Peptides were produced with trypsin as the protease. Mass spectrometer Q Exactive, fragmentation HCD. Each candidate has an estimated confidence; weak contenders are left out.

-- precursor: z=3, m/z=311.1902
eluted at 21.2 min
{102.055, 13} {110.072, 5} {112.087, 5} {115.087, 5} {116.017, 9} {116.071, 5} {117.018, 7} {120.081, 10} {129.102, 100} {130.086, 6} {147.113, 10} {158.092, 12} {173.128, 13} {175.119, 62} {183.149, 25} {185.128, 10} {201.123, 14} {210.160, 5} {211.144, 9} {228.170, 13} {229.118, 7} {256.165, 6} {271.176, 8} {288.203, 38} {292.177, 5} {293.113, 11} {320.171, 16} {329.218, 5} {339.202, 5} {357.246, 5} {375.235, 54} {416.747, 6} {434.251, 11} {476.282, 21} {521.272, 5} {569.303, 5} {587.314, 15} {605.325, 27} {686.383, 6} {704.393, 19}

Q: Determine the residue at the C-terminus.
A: R, that is, arginine.

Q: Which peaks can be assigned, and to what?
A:
175.12	y(1)
288.20	y(2)
375.24	y(3)
476.28	y(4)
605.33	y(5)
704.39	y(6)
416.75	y(7)(2+)
228.17	b(2)
158.09	y(1)-NH3
271.18	y(2)-NH3
587.31	y(5)-H2O
686.38	y(6)-H2O
210.16	b(2)-H2O
211.14	b(2)-NH3
173.13	SL-CO internal
201.12	SL internal
229.12	VE internal
102.06	imm(E)
112.09	imm(R-NH3)

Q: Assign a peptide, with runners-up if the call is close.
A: VKVETSLR
Confidence: very high